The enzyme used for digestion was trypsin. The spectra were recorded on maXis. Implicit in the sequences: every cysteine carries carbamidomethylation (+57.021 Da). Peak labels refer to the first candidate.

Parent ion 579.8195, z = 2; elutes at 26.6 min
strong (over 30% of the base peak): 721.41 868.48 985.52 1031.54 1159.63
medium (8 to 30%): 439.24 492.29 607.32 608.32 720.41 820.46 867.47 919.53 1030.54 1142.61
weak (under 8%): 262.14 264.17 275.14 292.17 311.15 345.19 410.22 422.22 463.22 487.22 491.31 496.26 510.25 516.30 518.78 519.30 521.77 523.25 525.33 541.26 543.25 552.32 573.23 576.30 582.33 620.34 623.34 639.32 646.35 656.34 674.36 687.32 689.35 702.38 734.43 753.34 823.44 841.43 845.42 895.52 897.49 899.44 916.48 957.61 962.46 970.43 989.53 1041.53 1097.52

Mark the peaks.
492.29 is y4, 607.32 is y5 +D, 720.41 is y6 +I, 867.47 is y7 +F, 1030.54 is y8 +Y, 292.17 is b2 +KY, 439.24 is b3 +F, 552.32 is b4 +I, 275.14 is b2-NH3, 264.17 is a2

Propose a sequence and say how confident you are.
- KYFIDFVAR (confidence 99%)

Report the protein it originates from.
Kininogen-1 (KNG1, P01042), residues 316 to 324.

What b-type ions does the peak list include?
b2, b3 and b4.

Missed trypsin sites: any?
Yes: after K1 (1 in all).

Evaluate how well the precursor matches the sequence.
Calc. m/z 579.8189, error +1.0 ppm.